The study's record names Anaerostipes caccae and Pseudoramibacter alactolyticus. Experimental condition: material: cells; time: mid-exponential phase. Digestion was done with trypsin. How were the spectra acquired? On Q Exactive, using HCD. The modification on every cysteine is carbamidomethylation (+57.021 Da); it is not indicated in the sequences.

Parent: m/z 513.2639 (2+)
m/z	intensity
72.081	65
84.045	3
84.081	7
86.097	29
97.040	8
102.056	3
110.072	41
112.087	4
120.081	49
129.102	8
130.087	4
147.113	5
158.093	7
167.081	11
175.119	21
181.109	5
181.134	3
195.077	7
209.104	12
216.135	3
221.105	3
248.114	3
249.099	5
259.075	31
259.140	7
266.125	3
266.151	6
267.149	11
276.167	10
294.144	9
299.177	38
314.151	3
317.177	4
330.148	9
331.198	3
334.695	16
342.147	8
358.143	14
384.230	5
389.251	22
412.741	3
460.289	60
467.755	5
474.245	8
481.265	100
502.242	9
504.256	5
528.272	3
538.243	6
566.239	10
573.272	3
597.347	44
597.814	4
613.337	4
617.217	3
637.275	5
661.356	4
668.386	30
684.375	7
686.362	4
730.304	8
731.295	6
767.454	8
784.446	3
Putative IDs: {"[Gln->pyro-Glu]-QM[Oxidation]VAHALTR": "very strong"}
Elemental formula: C43H72N14O13S
Theoretical neutral mass: 1024.5124 Da
Error: +0.8 ppm
Intensity explained: 75%
Species: Anaerostipes caccae
Observed mass: 1024.513 Da
Stretches of unproven order: Q1-M2
What each peak is:
imm. V: 72.081
a1: 84.045
imm. L/I: 86.097
imm. H: 110.072
imm. R-NH3: 112.087
y1-NH3: 158.093
y1: 175.119
int. AH-CO: 181.109
b2-CH4SO: 195.077
int. AH: 209.104
b2: 259.075
y2-NH3: 259.140
y2: 276.167
b3-CH4SO: 294.144
y5^2: 299.177
a3: 330.148
y6^2: 334.695
b3: 358.143
y7^2: 384.230
y3: 389.251
y4: 460.289
parent-CH4SO^2: 481.265
b5-CH4SO: 502.242
parent-H2O^2: 504.256
a5: 538.243
b5: 566.239
y5: 597.347
b6: 637.275
y6: 668.386
b7-CH4SO: 686.362
y7: 767.454